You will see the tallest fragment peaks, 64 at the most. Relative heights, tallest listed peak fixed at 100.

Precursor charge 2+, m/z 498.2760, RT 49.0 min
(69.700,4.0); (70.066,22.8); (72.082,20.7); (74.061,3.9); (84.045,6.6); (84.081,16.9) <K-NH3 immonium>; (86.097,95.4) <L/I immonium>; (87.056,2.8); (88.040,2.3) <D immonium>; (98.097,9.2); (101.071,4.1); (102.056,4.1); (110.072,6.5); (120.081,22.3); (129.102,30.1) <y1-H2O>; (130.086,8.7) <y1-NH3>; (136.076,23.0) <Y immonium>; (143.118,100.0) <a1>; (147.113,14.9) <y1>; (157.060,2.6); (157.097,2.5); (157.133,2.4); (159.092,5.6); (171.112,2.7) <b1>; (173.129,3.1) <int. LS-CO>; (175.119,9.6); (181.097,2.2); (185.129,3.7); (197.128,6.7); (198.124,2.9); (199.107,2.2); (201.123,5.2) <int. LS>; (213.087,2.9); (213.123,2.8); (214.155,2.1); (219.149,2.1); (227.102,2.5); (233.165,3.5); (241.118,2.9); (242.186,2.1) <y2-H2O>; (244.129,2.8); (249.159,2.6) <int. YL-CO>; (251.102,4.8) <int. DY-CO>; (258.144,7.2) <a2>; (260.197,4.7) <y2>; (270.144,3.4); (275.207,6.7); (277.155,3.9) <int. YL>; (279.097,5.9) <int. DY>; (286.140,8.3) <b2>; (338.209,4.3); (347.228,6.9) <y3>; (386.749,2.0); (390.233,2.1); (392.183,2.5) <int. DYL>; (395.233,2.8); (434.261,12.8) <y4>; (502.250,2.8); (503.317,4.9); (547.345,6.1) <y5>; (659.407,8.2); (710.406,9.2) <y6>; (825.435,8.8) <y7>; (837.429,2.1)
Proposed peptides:
#1 [Carbamidomethyl]-LDYLSSLK - highly likely, 90%
Molecular formula: C45H74N10O15; Calculated mass: 994.5335 Da; Precursor mass error: +3.9 ppm; Explained intensity: 65%; Cleavages seen: 7 of 7; Protein match: Amino acid transporter heavy chain SLC3A2 (SLC3A2, P08195); Position in protein: 248-255; Neutral mass: 994.537 Da; Residues whose order the peaks leave open: none

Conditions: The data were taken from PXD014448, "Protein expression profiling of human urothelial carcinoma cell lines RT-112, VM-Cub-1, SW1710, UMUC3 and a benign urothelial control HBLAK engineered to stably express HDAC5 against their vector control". Species of origin: Homo sapiens. Recorded for this sample: strain: VM-CUB-1; material: cultured cells; genotype: empty vector control; health: urothelial carcinoma; medium: DMEM GlutaMAX with 10% fetal calf serum. Digested with trypsin. The measurements used Q Exactive as the mass spectrometer and HCD for fragmentation.